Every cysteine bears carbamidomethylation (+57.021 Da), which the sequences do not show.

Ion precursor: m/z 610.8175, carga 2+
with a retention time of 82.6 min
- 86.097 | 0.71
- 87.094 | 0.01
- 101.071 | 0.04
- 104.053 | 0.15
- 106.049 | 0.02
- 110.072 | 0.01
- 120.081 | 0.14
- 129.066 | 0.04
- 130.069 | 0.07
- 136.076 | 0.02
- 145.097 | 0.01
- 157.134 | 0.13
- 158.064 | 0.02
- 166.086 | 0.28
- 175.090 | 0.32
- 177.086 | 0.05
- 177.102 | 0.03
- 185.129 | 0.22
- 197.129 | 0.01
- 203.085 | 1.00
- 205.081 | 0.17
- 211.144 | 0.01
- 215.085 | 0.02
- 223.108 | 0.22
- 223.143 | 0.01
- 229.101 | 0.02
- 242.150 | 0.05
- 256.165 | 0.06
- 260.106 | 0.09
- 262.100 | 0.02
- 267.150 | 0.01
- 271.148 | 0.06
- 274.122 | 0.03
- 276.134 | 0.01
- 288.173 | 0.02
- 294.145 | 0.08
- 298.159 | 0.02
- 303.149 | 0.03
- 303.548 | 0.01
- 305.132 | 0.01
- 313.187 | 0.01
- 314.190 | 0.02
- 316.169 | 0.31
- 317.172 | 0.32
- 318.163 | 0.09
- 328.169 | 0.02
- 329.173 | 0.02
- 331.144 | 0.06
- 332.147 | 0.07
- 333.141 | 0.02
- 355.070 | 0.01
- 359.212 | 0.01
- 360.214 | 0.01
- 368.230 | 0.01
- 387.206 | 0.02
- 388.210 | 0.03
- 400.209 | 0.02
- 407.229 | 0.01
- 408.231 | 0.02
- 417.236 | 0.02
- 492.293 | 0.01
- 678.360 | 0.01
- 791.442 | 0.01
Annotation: immonium L/I at 86.097, immonium F at 120.081, immonium Q at 101.071, y6 at 678.360, y4 at 492.293, y7 at 791.442, a2 at 145.097
Call: TAQELADFLGR
Match probability: 0.90
Modified residues: none | Molecular formula: C53H85N15O18 | Theoretical neutral mass: 1219.6197 Da | Matched intensity: 17% | Bond coverage: 3 of 10 | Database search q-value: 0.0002 | Organism: Staphylococcus aureus | Neutral mass: 1219.620 Da

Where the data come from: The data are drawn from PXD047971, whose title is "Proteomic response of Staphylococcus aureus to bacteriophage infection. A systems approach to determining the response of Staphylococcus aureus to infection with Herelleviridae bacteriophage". Sample source (organism): Staphylococcus aureus. Conditions of this sample: strain: SA191REV (sequence type 239); material: cells; medium: LB. Peptides were generated by digestion with trypsin. The instrument used was Q Exactive HF.